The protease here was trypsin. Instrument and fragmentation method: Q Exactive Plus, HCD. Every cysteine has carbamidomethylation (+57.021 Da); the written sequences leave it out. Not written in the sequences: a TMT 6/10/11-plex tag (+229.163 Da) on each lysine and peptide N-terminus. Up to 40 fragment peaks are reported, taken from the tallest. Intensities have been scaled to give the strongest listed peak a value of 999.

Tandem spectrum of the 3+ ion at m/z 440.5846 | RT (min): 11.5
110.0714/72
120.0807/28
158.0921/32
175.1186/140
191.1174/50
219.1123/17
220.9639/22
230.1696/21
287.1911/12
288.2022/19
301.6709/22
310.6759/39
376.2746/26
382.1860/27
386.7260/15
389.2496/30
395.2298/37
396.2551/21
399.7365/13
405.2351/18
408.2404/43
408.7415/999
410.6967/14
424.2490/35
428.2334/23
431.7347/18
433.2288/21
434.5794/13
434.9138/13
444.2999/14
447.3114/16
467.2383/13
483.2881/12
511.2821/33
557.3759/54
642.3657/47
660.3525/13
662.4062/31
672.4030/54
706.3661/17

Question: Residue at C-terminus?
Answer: Arginine, i.e. R.

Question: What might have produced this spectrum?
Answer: GHSHDGLVLR
ID confidence: high, 99%

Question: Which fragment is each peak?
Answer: 110.0714 = immonium H, 158.0921 = y1-17, 175.1186 = y1, 230.1696 = cleaved tag, 287.1911 = b1, 288.2022 = y2, 382.1860 = b5^2+, 396.2551 = a2, 405.2351 = y7^2+, 410.6967 = b6^2+, 424.2490 = b2, 434.5794 = p-18^3+, 434.9138 = p-18^3+ isotope, 467.2383 = b7^2+, 483.2881 = a3, 511.2821 = b3, 557.3759 = y5, 672.4030 = y6